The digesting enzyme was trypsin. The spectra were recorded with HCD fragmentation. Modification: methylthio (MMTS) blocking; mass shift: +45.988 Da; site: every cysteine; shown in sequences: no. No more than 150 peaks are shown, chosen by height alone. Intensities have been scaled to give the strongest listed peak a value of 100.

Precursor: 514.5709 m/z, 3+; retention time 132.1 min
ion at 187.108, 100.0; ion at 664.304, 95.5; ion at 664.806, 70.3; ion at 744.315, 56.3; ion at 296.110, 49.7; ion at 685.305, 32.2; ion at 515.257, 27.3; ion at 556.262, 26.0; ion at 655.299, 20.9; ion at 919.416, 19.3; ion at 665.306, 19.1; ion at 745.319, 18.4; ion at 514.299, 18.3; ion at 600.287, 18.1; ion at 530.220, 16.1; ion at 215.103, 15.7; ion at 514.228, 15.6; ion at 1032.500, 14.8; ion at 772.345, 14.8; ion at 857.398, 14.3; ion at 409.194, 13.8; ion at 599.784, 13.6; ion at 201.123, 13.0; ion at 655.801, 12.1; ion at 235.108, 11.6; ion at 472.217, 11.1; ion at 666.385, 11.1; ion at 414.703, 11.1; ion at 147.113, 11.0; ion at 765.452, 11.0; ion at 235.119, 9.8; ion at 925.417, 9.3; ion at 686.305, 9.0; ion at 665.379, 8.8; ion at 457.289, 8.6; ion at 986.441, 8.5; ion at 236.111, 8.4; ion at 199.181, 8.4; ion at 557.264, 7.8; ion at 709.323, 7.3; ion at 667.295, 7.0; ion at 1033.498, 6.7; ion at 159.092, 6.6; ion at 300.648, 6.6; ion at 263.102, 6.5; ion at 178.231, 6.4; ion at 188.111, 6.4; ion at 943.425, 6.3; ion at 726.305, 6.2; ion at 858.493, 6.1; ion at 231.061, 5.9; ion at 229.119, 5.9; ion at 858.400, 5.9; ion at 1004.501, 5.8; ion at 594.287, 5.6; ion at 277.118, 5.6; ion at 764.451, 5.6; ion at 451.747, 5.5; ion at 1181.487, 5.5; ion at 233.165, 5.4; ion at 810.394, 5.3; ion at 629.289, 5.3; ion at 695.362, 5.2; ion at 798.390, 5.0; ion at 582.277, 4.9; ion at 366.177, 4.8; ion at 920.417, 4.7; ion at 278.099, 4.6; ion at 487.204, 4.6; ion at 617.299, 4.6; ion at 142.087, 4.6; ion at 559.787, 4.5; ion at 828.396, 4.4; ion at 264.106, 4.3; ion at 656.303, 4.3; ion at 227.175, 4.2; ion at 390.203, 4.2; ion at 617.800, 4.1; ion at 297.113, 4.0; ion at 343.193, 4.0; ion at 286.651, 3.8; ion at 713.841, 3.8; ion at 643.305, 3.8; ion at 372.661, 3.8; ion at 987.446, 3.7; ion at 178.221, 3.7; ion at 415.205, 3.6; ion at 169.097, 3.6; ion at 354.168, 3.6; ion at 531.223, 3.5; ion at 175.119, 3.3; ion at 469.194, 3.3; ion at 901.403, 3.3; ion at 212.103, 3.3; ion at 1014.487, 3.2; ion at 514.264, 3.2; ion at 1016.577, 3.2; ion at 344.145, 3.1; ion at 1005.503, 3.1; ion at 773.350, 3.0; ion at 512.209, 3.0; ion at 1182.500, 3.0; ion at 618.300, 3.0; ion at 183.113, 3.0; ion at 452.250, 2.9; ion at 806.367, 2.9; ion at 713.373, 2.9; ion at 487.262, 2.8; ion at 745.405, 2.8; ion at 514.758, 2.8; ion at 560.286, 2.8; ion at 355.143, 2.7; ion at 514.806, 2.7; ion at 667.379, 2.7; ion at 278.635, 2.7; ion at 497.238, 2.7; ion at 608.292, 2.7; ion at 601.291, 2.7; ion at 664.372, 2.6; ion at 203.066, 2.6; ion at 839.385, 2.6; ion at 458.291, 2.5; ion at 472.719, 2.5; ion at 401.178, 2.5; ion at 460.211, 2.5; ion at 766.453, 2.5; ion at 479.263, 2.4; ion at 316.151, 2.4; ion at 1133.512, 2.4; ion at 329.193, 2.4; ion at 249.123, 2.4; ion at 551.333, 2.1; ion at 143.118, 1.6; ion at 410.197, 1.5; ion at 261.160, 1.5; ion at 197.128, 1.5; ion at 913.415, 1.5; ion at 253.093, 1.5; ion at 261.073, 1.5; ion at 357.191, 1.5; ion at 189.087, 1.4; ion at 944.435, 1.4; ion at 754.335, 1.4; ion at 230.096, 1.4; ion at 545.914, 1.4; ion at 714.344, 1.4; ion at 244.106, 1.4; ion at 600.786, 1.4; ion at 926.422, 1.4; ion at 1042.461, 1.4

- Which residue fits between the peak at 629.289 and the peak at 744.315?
  Peak-to-peak difference 115.026; matches aspartate (D), residue mass 115.027.

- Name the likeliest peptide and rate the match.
  DVEREDIEFICK
Confidence in the match: near certain, 99%
Could also be: nothing close

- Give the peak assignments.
  y1 at 147.113 | y2 at 296.110 | y3 at 409.194 | y4 at 556.262 | y4^2 at 278.635 | y5 at 685.305 | y6 at 798.390 | y7 at 913.415 | y8 at 1042.461 | y9^2 at 599.784 | y10^2 at 664.304 | y11^2 at 713.841 | b2 at 215.103 | b3 at 344.145 | b5 at 629.289 | b6 at 744.315 | b6^2 at 372.661 | b7 at 857.398 | b8 at 986.441 | b9 at 1133.512 | y2-H2O at 278.099 | y5-H2O at 667.295 | y10-H2O^2 at 655.299 | b6-H2O at 726.305 | b7-H2O at 839.385 | a2 at 187.108 | a3 at 316.151 | a5 at 601.291 | internal VE-CO at 201.123 | internal VE at 229.119 | internal FI-CO at 233.165 | internal EF-CO at 249.123 | internal FI at 261.160 | internal EF at 277.118 | internal IEF at 390.203 | internal RED at 401.178 | internal EDIE at 487.204 | internal VERE at 514.264 | internal ERED at 530.220 | a2 iso1 at 188.111 | y2 iso1 at 297.113 | y3 iso1 at 410.197 | internal ERED iso1 at 531.223 | y4 iso1 at 557.264 | y9^2 iso1 at 600.287 | y9^2 iso2 at 600.786 | y10-H2O^2 iso1 at 655.801 | y10-H2O^2 iso2 at 656.303 | y10^2 iso1 at 664.806 | y10^2 iso2 at 665.306 | y5 iso1 at 686.305 | y11^2 iso1 at 714.344 | b6 iso1 at 745.319 | b7 iso1 at 858.400 | b8 iso1 at 987.446

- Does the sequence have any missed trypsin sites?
  The sequence shows 1: after R4.